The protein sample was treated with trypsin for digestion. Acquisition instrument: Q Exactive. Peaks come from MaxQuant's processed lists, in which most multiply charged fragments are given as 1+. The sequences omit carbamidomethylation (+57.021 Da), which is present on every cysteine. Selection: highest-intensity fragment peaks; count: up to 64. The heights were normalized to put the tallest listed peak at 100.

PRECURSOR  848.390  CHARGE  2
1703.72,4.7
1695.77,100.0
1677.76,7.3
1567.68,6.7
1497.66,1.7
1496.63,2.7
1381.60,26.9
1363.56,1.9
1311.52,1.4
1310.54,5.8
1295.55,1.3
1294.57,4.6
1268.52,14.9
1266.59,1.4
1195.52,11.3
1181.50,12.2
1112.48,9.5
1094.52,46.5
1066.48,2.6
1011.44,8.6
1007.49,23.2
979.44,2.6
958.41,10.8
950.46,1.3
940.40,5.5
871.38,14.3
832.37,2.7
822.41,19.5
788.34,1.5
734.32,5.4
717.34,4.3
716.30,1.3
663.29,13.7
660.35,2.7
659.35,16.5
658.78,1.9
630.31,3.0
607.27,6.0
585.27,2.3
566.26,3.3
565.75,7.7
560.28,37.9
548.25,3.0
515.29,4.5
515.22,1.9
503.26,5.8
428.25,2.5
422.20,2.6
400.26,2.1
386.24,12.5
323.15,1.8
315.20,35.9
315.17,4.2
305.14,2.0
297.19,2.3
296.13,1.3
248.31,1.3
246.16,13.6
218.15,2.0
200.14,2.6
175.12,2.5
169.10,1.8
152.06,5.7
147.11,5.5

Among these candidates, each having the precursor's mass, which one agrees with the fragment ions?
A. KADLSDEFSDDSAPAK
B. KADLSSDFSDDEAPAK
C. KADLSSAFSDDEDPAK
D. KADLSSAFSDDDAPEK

Answer: B
Ion matches (b and y): 16 for A, 19 for B, 12 for C and 10 for D.

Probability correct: 0.99
Peak labels:
147.11	y1 +K
218.15	y2 +A
315.20	y3 +P
386.24	y4 +A
630.31	y6 +DE
832.37	y8 +SD
979.44	y9 +F
1268.52	y12 +SSD
1496.63	y14 +DL
1567.68	y15 +A
200.14	b2 +KA
315.17	b3 +D
428.25	b4 +L
515.29	b5 +S
717.34	b7 +SD
1066.48	b10 +FSD
1181.50	b11 +D
1310.54	b12 +E
1381.60	b13 +A
297.19	y3-H2O
1363.56	b13-H2O
400.26	a4
1695.77	p